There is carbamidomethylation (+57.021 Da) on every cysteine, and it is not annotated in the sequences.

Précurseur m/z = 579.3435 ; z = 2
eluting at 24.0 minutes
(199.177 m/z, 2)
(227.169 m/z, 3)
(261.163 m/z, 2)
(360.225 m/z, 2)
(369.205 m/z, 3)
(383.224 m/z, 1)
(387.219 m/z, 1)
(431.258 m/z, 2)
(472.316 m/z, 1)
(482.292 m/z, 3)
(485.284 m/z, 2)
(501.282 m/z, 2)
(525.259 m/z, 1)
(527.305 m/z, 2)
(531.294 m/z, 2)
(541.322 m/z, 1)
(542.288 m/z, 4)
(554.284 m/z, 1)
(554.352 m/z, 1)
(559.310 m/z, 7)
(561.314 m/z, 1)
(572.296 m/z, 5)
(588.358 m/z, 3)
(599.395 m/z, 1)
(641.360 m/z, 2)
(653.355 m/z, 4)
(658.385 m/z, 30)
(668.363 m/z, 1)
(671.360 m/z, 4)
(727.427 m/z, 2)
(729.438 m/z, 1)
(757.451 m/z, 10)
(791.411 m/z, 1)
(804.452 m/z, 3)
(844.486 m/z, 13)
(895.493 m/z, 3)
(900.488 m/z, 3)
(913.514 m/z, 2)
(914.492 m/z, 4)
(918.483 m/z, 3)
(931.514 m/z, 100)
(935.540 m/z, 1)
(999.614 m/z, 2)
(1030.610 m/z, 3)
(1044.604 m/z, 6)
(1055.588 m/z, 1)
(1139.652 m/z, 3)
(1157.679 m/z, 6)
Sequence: LLSSVVQAVNK
Certainty: 99%
Calculated monoisotopic mass: 1156.6816 Da; Precursor error: -7.9 ppm; Matched intensity: 75%; Protein match: Dihydroorotate dehydrogenase (quinone), mitochondrial (PDIGIT_LOCUS10199, A0A9W4ULJ8); Protein positions: 312-322; Species: Periconia digitata; Residues whose order the peaks leave open: V9-K11
Identified fragments: 199.177 [a2]; 360.225 [y3]; 383.224 [b4-H2O]; 387.219 [int. LSSV]; 431.258 [y4]; 482.292 [b5-H2O]; 542.288 [y5-NH3]; 559.310 [y5]; 641.360 [y6-NH3]; 658.385 [y6]; 727.427 [b7]; 757.451 [y7]; 844.486 [y8]; 913.514 [y9-H2O]; 914.492 [y9-NH3]; 931.514 [y9]; 1044.604 [y10]; 1157.679 [parent]

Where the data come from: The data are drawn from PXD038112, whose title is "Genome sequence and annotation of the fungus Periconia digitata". The sample comes from Periconia digitata. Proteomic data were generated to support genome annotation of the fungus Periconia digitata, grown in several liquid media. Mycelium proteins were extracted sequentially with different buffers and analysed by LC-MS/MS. Experimental condition: strain: Y3 (CNCM I-4278); material: mycelium. Digestion enzyme: trypsin. The spectra were recorded on timsTOF Pro.